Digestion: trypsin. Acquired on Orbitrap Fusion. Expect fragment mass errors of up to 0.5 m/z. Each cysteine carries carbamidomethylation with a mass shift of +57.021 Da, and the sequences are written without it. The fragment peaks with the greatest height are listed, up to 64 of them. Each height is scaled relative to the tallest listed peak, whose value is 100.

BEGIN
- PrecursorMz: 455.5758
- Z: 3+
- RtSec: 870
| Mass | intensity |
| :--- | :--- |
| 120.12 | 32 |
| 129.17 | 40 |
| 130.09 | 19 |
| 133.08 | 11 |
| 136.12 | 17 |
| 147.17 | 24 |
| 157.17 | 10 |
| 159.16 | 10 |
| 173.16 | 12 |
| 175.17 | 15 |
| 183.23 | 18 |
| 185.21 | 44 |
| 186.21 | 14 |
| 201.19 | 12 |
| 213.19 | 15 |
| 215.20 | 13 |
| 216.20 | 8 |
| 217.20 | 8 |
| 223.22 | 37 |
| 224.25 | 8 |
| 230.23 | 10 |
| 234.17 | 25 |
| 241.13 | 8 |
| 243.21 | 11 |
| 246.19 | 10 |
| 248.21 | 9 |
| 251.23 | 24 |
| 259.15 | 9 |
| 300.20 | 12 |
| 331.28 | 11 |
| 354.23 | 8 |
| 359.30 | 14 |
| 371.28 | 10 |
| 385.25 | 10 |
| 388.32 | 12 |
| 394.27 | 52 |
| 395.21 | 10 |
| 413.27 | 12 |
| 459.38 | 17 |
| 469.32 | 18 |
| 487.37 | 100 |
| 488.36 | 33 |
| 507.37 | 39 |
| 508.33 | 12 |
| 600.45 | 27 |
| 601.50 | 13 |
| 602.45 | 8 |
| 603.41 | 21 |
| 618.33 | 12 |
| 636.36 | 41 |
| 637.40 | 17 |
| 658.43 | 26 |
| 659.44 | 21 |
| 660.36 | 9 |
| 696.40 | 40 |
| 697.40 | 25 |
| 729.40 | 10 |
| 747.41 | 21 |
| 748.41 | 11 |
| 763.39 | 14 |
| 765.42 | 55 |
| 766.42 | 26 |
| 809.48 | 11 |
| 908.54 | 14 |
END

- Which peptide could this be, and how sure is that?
  KTTGVIEEICSK
Certainty: 0.99

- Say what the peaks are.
  b5 = 487.37, y6 = 765.42, y3 = 394.27, y5 = 636.36, y1-H2O = 129.17, y4 = 507.37, b5 13C = 488.36, b6 = 600.45, y6 13C = 766.42, y2 = 234.17, y1 = 147.17, b5-H2O = 469.32, y5 13C = 637.40, a5 = 459.38, b2-NH3 = 213.19, b6 13C = 601.50, b4 = 388.32, y5-H2O = 618.33, y4 13C = 508.33, b3 = 331.28, b2 = 230.23, b4-NH3 = 371.28, y3 13C = 395.21, b7 = 729.40

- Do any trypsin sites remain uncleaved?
  The peptide has 1, after K1.

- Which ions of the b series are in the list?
  b2, b3, b4, b5, b6 and b7.

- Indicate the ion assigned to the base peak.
  m/z 487.37 is identified as b5, representing the first 5 residues (KTTGV), charge 1+.

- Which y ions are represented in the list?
  y1, y2, y3, y4, y5 and y6.